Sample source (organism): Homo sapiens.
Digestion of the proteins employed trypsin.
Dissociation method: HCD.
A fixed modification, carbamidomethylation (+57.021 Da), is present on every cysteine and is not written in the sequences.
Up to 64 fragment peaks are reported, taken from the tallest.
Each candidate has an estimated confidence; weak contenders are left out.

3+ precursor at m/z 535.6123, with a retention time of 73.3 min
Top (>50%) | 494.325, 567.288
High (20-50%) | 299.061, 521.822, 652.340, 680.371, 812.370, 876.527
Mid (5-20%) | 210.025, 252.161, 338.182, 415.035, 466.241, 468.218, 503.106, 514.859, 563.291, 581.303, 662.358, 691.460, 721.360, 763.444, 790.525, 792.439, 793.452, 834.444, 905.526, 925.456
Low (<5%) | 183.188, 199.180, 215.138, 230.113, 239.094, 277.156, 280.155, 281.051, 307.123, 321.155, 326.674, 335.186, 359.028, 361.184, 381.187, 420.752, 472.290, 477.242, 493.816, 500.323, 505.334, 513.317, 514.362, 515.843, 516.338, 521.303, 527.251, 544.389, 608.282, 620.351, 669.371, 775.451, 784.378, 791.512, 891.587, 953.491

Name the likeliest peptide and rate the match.
  [Carbamyl]-TVHSLACLLTQYR (confidence 0.99)

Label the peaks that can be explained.
y4 = 567.288; y5 = 680.371; b6 = 652.340; b7 = 812.370; y6 = 793.452; b5 = 581.303; y3 = 466.241; b8 = 925.456; y5-H2O = 662.358; b5-H2O = 563.291; y2 = 338.182; b4 = 468.218; y7 2+ = 477.242; b3 = 381.187; a7 = 784.378; y2-NH3 = 321.155; b6 2+ = 326.674; y6-H2O = 775.451; y7 = 953.491

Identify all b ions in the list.
b3, b4, b5, b6, b7 and b8.

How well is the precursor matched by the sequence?
The m/z calculates to 535.6120, so the error is +0.6 ppm.

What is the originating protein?
Multifunctional protein CAD (CAD, P27708), residues 2086 to 2098.

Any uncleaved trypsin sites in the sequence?
None present.